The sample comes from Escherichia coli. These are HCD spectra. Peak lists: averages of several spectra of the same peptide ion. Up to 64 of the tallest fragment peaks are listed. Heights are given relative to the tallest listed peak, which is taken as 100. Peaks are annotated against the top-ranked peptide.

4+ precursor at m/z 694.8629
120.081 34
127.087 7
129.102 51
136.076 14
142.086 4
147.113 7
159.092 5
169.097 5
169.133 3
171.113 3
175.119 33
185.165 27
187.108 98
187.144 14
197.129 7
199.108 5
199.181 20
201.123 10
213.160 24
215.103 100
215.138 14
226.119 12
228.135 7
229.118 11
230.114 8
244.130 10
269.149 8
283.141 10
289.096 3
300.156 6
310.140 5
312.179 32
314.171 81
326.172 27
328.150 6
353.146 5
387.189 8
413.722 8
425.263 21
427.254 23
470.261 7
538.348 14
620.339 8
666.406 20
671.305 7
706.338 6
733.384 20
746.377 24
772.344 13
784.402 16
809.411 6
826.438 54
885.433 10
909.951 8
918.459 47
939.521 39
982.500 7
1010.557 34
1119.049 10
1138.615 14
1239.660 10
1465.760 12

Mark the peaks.
175.12: y(1) +R
312.18: y(2) +H
425.26: y(3) +I
538.35: y(4) +L
666.41: y(5) +Q
826.44: y(6) +C(cam)
413.72: y(6)²⁺
939.52: y(7) +L
470.26: y(7)²⁺
1010.56: y(8) +A
1138.62: y(9) +Q
1239.66: y(10) +T
620.34: y(10)²⁺
1465.76: y(12) +PE
733.38: y(12)²⁺
918.46: y(16)²⁺
982.50: y(17)²⁺ +K
1119.05: y(20)²⁺ +TGD
746.38: y(20)³⁺
215.10: b(2) +DV
314.17: b(3) +V
427.25: b(4) +L
809.41: y(6)-NH3
909.95: y(16)-NH3²⁺
187.11: a(2)
185.17: VL-CO internal
187.14: LT-CO internal
197.13: LT-H2O internal
213.16: VL internal
215.14: LT internal
230.11: TQ internal
244.13: DK internal
289.10: C(cam)Q internal
310.14: PET-H2O internal
328.15: PET internal
387.19: LTGD internal

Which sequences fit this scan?
DVVLLTGDKPGSEPETQALC(cam)QLIHR
Estimated confidence: high
Lower-ranked matches: none

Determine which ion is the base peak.
Identity of m/z 215.103: b(2) - the first 2 residues (DV), charge 1+.

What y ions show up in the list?
y1, y2, y3, y4, y5, y6, y7, y8, y9, y10, y12, y16, y17 and y20.

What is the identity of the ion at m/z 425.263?
m/z 425.263, ion y(3), the last 3 residues (IHR), charge 1+.